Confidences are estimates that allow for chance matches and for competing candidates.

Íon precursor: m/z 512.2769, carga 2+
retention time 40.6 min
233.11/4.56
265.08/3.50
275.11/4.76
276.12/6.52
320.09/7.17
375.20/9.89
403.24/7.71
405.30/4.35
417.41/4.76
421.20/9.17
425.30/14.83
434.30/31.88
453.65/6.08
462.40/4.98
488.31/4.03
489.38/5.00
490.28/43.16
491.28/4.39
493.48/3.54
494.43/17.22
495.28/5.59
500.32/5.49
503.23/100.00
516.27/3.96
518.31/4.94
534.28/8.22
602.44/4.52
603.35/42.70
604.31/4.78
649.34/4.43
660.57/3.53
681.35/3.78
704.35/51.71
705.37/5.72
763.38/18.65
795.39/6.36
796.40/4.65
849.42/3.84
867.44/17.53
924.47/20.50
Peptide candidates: {"VGYTLDVTR": "99%"}
Modified residues: none | Elemental formula: C45H74N12O15 | Monoisotopic mass: 1022.5397 Da | Matched intensity: 76% | Bond coverage: 7 of 8 | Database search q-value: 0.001 | Neutral mass: 1022.539 Da
What each peak is: 276.12 = y2+, 375.20 = y3+, 490.28 = y4+, 603.35 = y5+, 704.35 = y6+, 867.44 = y7+, 434.30 = y7++, 924.47 = y8+, 320.09 = b3+, 421.20 = b4+, 534.28 = b5+, 649.34 = b6+, 425.30 = y7-H2O++, 403.24 = b4-H2O+, 516.27 = b5-H2O+, 503.23 = p-H2O++, 491.28 = y4+ iso1, 604.31 = y5+ iso1, 705.37 = y6+ iso1

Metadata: The protease used was trypsin. Fragment spectra were generated by CID and measured on LTQ Orbitrap Velos. Low-resolution MS/MS; allow 0.5 m/z on fragment masses.